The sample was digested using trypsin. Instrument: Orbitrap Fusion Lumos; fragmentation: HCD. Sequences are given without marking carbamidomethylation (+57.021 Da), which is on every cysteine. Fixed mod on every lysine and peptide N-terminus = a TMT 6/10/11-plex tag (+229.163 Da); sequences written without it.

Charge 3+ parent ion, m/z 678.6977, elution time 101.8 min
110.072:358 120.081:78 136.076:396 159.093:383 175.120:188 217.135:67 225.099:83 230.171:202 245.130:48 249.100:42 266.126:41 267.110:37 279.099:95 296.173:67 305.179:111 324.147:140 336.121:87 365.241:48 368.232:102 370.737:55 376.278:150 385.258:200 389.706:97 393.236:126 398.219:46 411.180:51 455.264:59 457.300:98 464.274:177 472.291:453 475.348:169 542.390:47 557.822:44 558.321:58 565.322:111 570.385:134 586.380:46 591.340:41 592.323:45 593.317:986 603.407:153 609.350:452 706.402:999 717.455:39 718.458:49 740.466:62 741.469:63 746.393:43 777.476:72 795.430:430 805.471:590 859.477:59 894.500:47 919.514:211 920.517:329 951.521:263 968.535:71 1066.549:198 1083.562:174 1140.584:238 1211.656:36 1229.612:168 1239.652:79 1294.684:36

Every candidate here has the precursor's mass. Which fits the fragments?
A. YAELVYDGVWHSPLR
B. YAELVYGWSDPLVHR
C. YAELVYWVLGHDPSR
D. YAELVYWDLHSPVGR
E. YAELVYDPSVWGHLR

Best fit: A
b and y ions matched: 20 for A, 9 for B, 9 for C, 9 for D and 11 for E.

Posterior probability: 0.99
Ion assignments:
110.072 → H immonium
136.076 → Y immonium
159.093 → W immonium
175.120 → y(1)
225.099 → int. HS
230.171 → whole tag
279.099 → int. YD
296.173 → y(5)-H2O++
305.179 → y(5)++
324.147 → int. WH
336.121 → int. YDG
365.241 → a(1)
368.232 → y(3)-NH3
385.258 → y(3)
389.706 → y(6)-NH3++
393.236 → b(1)
398.219 → y(6)++
411.180 → int. WHS
455.264 → y(4)-NH3
464.274 → b(2)
472.291 → y(4)
565.322 → a(3)
591.340 → y(5)-H2O
592.323 → y(5)-NH3
593.317 → b(3)
609.350 → y(5)
706.402 → b(4)
777.476 → a(5)
795.430 → y(6)
805.471 → b(5)
894.500 → y(7)
951.521 → y(8)
968.535 → b(6)
1066.549 → y(9)
1083.562 → b(7)
1140.584 → b(8)
1211.656 → a(9)
1229.612 → y(10)
1239.652 → b(9)